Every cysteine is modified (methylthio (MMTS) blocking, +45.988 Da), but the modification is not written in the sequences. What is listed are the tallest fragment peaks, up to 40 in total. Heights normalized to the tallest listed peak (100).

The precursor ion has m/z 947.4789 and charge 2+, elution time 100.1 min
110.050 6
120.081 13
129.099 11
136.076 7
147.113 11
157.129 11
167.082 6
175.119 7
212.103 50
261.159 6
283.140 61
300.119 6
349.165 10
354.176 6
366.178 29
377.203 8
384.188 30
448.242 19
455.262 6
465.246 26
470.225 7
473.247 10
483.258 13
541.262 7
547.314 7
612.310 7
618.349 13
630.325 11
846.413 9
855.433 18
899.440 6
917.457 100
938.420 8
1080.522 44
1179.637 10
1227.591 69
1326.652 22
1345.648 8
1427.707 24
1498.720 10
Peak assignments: 147.113 [y_1 +K]; 377.203 [y_3 +TE]; 448.242 [y_4 +A]; 547.314 [y_5 +V]; 618.349 [y_6 +A]; 917.457 [y_9 +PSD]; 1080.522 [y_10 +Y]; 1227.591 [y_11 +F]; 1326.652 [y_12 +V]; 1427.707 [y_13 +T]; 855.433 [y_16^2+ +PNA]; 899.440 [y_9-H2O]; 846.413 [y_16-H2O^2+]; 212.103 [internal PN]; 283.140 [internal PNA]; 300.119 [internal PSD]; 384.188 [internal PNAT]; 470.225 [internal PSDAV]; 483.258 [internal PNATV]; 541.262 [internal PSDAVA]; 630.325 [internal PNATVF]; 120.081 [F immonium]; 136.076 [Y immonium]
Rank 1: AIPNATVFYPSDAVATEK
Probability: 99%
Modified residues: none
Molecular formula: C86H132N20O28
Calculated monoisotopic mass: 1892.9520 Da
Precursor mass error: -4.6 ppm
Matched intensity: 76%
Backbone bonds with an ion: 11 of 17
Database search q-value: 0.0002
Protein's organism: Gallus gallus
Neutral mass: 1892.943 Da

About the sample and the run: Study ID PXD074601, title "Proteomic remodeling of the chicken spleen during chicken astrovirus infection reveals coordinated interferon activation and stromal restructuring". This sample is of Gallus gallus origin. Conditions of this sample: strain: specific-pathogen-free White Leghorn; material: spleen; time: 4 days post-infection. Enzymatic digestion was performed using trypsin. Measurements were performed with Q Exactive as the instrument.